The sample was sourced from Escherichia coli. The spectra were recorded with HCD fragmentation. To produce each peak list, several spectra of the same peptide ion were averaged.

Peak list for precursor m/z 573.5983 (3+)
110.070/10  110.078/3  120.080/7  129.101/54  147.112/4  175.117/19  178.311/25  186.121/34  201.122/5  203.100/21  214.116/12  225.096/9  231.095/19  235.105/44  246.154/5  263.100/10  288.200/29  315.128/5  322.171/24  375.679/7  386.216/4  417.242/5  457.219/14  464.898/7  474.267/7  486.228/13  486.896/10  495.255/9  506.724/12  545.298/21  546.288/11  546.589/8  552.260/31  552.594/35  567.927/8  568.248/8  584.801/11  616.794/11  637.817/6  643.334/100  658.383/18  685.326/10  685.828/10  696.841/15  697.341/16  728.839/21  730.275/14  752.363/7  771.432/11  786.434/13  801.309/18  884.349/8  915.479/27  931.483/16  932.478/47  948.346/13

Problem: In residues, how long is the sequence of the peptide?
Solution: It contains 14 residues.

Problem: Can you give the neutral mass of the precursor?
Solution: Subtract 1.00728 from the m/z and multiply the result by 3: 1717.773 Da.

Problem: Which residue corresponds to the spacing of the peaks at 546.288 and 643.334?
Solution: They sit 97.046 apart, and that matches proline (P) (residue mass 97.053).

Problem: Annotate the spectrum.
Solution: y1 +R (175.117), y2 +I (288.200), y3 +E (417.242), y4 +E (546.288), y5 +P (643.334), y5 2+ (322.171), y6 +K (771.432), y6 2+ (386.216), y8 2+ +AM[+15.9949] (495.255), y10 2+ +NE (616.794), y11 2+ +H (685.326), y11 3+ (457.219), y12 2+ +S (728.839), y12 3+ (486.228), b2 +DF (263.100), b6 (730.275), b7 +A (801.309), b8 +M[+15.9949] (948.346), y10-CH4SO 2+ (584.801), y12-CH4SO 2+ (696.841), b8-CH4SO (884.349), a2 (235.105), parent-CH4SO 3+ (552.260), parent-NH3 3+ (567.927), internal SH (225.096), internal NEA (315.128), H immonium (110.070), F immonium (120.080), parent-CH4SO 3+ iso1 (552.594), y11 2+ iso1 (685.828), y12-CH4SO 2+ iso1 (697.341)

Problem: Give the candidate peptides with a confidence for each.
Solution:
  DFSHNEAM[+15.9949]KPEEIR: 0.99